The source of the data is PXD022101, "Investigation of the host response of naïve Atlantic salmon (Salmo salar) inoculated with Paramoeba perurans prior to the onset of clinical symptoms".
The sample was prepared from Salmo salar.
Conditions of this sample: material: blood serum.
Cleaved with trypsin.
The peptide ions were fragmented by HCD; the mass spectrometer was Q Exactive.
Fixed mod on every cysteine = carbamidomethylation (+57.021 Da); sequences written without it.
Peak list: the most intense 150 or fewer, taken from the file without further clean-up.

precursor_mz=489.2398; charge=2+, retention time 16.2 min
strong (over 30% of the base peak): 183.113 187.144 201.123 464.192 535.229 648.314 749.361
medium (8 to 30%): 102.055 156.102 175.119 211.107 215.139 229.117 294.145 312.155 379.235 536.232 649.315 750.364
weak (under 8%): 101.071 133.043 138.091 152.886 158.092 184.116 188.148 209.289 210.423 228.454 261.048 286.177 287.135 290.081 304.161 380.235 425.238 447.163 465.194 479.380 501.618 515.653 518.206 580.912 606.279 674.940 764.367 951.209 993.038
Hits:
1. EVTLACER [secure]
Formula: C39H68N12O15S; Calculated monoisotopic mass: 976.4648 Da; Precursor error: +0.3 ppm; Share of listed intensity explained: 82%
Peak assignments: a1+ = 102.055 | Imm-C(cam) = 133.043 | y1-NH3+ = 158.092 | y1+ = 175.119 | int TL-CO = 187.144 | int TL-CO isotope = 188.148 | a2+ = 201.123 | b2-H2O+ = 211.107 | int TL = 215.139 | b2+ = 229.117 | int TLA = 286.177 | y2-NH3+ = 287.135 | int CE = 290.081 | y2+ = 304.161 | b3-H2O+ = 312.155 | b4-H2O+ = 425.238 | y3-NH3+ = 447.163 | y3+ = 464.192 | y3+ isotope = 465.194 | y4-NH3+ = 518.206 | y4+ = 535.229 | y4+ isotope = 536.232 | y5+ = 648.314 | y5+ isotope = 649.315 | y6+ = 749.361 | y6+ isotope = 750.364